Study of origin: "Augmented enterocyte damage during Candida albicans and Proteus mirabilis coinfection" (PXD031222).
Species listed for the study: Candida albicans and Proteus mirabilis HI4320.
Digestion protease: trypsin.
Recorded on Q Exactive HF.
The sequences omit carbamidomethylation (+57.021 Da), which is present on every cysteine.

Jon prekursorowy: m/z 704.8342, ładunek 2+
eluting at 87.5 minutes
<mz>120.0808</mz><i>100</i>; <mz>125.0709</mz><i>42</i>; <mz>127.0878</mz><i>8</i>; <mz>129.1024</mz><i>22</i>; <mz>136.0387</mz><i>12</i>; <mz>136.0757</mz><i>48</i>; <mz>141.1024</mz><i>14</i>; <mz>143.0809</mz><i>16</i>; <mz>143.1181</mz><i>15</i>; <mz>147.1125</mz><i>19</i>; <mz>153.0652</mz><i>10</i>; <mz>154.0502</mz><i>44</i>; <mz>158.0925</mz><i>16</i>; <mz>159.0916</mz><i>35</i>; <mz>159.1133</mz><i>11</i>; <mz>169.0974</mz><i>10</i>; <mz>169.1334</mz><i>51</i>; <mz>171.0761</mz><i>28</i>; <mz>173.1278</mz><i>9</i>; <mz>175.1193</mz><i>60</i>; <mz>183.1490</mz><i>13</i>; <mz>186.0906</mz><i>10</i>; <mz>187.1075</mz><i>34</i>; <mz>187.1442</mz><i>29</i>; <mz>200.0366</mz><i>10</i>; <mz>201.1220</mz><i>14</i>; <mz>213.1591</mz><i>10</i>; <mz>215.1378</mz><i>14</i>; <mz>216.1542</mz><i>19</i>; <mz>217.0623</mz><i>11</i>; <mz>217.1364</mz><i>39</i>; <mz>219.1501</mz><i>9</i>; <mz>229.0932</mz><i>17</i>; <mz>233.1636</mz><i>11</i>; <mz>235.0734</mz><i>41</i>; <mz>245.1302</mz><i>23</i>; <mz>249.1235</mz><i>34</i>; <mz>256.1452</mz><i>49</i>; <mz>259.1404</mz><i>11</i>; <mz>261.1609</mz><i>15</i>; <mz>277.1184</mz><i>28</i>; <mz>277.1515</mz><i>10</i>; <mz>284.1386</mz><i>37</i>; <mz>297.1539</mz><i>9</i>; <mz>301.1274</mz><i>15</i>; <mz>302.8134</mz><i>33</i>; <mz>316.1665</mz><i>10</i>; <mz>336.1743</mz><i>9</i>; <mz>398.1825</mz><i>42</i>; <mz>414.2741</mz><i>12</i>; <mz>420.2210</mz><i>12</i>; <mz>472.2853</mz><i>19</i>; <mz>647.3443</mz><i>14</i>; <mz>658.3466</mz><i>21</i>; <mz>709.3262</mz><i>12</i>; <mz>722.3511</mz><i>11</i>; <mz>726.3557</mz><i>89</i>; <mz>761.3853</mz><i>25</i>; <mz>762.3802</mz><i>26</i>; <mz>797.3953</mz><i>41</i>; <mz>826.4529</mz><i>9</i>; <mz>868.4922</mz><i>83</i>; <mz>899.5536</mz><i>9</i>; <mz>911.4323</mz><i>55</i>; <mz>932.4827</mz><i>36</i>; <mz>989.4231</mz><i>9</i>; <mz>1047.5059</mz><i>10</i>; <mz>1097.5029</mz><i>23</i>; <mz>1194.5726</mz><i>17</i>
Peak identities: 175.12: y1 +R, 726.36: y5, 797.40: y6 +A, 911.43: y7 +N, 1097.50: y8 +W, 1194.57: y9 +P, 158.09: y1-NH3, 709.33: y5-NH3, 187.11: a2, 398.18: PWN internal, 136.08: Y immonium, 159.09: W immonium
Sequences that fit:
1) DVPWNAPYYQR, 0.99
Chemical formula: C66H89N17O18
Calculated monoisotopic mass: 1407.6571 Da
Explained intensity: 28%
Protein: Acetyltransferase (PMI1797, B4EZG4)
Precursor neutral mass: 1407.654 Da
Order not fixed by the main ion series: D1-V2, P7-Q10